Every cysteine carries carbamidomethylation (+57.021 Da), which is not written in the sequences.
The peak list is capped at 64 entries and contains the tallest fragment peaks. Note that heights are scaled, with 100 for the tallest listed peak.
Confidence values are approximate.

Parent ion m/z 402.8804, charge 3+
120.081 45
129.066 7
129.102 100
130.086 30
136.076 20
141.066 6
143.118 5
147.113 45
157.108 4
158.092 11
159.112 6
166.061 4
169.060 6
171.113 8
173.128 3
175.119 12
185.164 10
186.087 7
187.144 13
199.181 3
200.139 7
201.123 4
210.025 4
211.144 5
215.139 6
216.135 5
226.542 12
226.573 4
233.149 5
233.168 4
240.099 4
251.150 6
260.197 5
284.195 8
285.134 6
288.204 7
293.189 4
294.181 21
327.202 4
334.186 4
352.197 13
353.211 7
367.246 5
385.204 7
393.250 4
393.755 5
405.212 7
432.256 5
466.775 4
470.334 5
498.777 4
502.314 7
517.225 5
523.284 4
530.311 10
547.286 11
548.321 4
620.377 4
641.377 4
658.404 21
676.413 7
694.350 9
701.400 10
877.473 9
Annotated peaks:
y1 147.113
y2 294.181
y4 523.284
b2 215.139
b3 352.197
y1-H2O 129.102
y1-NH3 130.086
y3-NH3 405.212
b3-H2O 334.186
a2 187.144
F immonium 120.081
What it could be:
  TIHFANTQFK	0.99
Mods: none | Calculated mass: 1205.6193 Da | Bonds covered: 5 of 9 | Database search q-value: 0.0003 | Source protein: Aspartate--tRNA ligase (aspS, H9UEJ4) | Position in protein: 295-304 | Observed mass: 1205.619 Da

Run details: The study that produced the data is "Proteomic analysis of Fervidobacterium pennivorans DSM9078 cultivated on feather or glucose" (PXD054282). organism=Fervidobacterium pennivorans DSM 9078. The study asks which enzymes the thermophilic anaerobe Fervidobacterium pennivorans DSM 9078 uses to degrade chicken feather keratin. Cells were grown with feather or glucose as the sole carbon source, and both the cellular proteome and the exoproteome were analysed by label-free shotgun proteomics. Conditions of this sample: strain: DSM 9078; genome: CP003260. Protein cleavage by trypsin. The measurements were made on Orbitrap Exploris 480.